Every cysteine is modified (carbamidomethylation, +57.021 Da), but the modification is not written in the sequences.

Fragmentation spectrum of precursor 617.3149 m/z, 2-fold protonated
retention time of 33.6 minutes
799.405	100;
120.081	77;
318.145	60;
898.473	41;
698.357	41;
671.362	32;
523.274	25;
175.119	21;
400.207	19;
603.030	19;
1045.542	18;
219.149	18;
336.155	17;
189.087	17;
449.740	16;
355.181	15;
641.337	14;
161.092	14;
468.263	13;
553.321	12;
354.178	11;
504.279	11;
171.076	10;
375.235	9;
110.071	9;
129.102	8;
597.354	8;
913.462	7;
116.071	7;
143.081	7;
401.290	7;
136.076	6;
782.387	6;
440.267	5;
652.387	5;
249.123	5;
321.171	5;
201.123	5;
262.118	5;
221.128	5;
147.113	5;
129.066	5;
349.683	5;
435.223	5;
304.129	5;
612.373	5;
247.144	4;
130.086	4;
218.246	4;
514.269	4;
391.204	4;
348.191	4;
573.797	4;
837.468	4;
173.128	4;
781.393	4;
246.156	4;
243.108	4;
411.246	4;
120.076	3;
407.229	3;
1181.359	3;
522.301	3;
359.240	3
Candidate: STFVTGHESIR
Match confidence: confident
Chemical formula: C53H84N16O18
Intensity explained: 72%
Backbone bonds with an ion: 9 of 10
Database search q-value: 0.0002
From protein: DUF1348-domain-containing protein (A0A0F7SMA7)
Position in protein: 44-54
Organism: Phaffia rhodozyma
Measured neutral mass: 1232.615 Da
Labelled peaks:
- imm. H, 110.071
- imm. F, 120.081
- a2, 161.092
- b2-H2O, 171.076
- internal VT-CO, 173.128
- y1, 175.119
- b2, 189.087
- internal VT, 201.123
- internal FV-CO, 219.149
- internal TF-CO, 221.128
- internal FV, 247.144
- internal TF, 249.123
- b3-H2O, 318.145
- y5^2+, 321.171
- b3, 336.155
- internal TFV, 348.191
- y6^2+, 349.683
- y3, 375.235
- y7-H2O^2+, 391.204
- y7^2+, 400.207
- a4, 407.229
- b4, 435.223
- y8^2+, 449.740
- y4, 504.279
- y9-H2O^2+, 514.269
- y9^2+, 523.274
- y10^2+, 573.797
- y5, 641.337
- y6, 698.357
- y7-H2O, 781.393
- y7, 799.405
- y8, 898.473
- y9, 1045.542

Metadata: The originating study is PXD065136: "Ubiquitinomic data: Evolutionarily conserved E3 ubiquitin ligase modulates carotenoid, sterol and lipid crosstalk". The sample is from Phaffia rhodozyma. The sample: strain: CBS 6938; genotype: wild type; material: cells; time: 12 h culture; extract: K-ε-GG ubiquitin remnant peptide enrichment. Proteins were subjected to digestion with trypsin. These are HCD spectra acquired on Q Exactive HF-X.